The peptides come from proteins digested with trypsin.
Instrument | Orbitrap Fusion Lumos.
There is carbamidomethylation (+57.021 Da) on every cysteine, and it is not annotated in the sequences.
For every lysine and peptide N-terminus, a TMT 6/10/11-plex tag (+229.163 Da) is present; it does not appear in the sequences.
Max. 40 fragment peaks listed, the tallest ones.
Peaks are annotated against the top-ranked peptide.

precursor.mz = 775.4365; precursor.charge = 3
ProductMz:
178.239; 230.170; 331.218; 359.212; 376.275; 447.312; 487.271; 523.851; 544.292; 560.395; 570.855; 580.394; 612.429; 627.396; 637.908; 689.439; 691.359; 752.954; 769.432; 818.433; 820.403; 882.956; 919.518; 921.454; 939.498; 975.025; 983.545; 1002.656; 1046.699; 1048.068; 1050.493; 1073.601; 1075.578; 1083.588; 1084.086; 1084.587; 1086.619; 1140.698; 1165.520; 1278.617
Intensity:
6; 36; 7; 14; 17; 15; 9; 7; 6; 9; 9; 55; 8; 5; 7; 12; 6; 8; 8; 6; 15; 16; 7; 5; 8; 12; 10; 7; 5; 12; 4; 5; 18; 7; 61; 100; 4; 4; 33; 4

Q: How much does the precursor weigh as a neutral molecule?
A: 2323.288 Da, obtained as 3 × (m/z − 1.00728).

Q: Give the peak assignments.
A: 580.394 y6^2+; 230.170 tag ion; 1165.520 b8; 376.275 y1; 882.956 b11^2+; 447.312 y2; 820.403 b5; 359.212 b1; 689.439 y4; 975.025 b13^2+; 983.545 y13^2+; 487.271 b2; 560.395 y3; 769.432 p-18^3+; 752.954 y9^2+; 939.498 b12^2+; 637.908 y7^2+; 523.851 y5^2+; 919.518 y12^2+; 331.218 a1; 691.359 b4; 544.292 b3; 818.433 b10^2+; 1046.699 y5; 921.454 b6; 1050.493 b7

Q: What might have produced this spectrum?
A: EQGFETEDIKEIAK
Probability correct: 99%

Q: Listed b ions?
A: b1, b2, b3, b4, b5, b6, b7, b8, b10, b11, b12 and b13.

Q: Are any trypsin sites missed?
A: The sequence shows 1: after K10.

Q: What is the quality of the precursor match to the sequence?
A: Against the calculated m/z of 775.4366, the error is -0.1 ppm.

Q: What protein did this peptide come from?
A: Adenosine kinase (ADK, A0ABI8A0C3), residues 279 to 292.